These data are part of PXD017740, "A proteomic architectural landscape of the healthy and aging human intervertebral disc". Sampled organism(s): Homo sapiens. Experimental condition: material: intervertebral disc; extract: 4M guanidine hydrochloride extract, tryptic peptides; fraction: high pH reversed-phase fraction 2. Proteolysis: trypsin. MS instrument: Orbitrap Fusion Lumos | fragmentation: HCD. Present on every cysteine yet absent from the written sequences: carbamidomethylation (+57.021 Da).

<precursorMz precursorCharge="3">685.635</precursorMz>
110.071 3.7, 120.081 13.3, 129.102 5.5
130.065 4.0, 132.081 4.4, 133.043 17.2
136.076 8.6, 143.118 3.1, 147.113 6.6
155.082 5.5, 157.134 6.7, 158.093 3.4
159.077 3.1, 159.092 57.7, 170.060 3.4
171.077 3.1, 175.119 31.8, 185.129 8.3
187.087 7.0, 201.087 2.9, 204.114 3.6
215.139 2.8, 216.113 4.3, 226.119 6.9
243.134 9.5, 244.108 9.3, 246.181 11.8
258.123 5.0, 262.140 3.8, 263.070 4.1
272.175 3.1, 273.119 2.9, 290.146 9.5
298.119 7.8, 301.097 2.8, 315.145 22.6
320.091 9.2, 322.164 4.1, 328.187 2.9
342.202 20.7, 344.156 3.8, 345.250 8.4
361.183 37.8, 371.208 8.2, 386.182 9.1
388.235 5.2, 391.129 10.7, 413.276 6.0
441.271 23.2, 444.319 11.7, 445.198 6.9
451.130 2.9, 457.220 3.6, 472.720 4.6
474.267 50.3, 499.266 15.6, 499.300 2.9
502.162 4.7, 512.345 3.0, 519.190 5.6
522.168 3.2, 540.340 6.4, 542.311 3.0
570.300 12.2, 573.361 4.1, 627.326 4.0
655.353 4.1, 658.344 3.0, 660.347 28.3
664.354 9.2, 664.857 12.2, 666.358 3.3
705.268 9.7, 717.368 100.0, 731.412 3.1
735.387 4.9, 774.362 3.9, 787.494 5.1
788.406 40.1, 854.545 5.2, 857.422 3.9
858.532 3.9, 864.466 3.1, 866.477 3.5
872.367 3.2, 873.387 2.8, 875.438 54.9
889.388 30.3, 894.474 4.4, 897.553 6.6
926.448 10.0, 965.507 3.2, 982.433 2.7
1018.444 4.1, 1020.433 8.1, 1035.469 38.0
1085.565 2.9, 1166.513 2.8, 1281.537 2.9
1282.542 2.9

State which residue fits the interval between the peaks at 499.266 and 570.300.
The difference is 71.034, which corresponds to alanine (A), residue mass 71.037.

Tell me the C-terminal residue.
Arginine, written R.

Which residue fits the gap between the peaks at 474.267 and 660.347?
Spacing 186.080 -> tryptophan (W), residue mass 186.079.

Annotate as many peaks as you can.
m/z 133.043: imm. C(cam)
m/z 157.134: a2
m/z 158.093: y1-NH3
m/z 159.077: SA internal
m/z 159.092: imm. W
m/z 175.119: y1
m/z 185.129: b2
m/z 216.113: GW-CO internal
m/z 244.108: GW internal
m/z 258.123: AW internal
m/z 263.070: M[Oxidation]D internal
m/z 273.119: y2-NH3
m/z 290.146: y2
m/z 315.145: WQ internal
m/z 320.091: GM[Oxidation]D internal
m/z 322.164: y5-NH3²⁺
m/z 344.156: y3-NH3
m/z 361.183: y3
m/z 371.208: b3
m/z 386.182: AWQ internal
m/z 391.129: AGM[Oxidation]D internal
m/z 451.130: GM[Oxidation]DM internal
m/z 457.220: AWQA internal
m/z 474.267: y4
m/z 499.266: b4
m/z 542.311: a5
m/z 570.300: b5
m/z 627.326: b6
m/z 660.347: y5
m/z 717.368: y6
m/z 774.362: b7
m/z 788.406: y7
m/z 857.422: y8-H2O
m/z 872.367: b8-NH3
m/z 875.438: y8
m/z 889.388: b8
m/z 1018.444: y9-NH3
m/z 1020.433: b9
m/z 1035.469: y9
m/z 1166.513: y10
m/z 1281.537: y11
m/z 1282.542: y11 iso1

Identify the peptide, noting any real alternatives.
LAWQAGM[Oxidation]DMCSAGWLADR
Posterior probability: 0.99

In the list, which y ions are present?
y1, y2, y3, y4, y5, y6, y7, y8, y9, y10 and y11.

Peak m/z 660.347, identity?
The identity of the m/z 660.347 peak is y5: the last 5 residues (WLADR), charge 1+.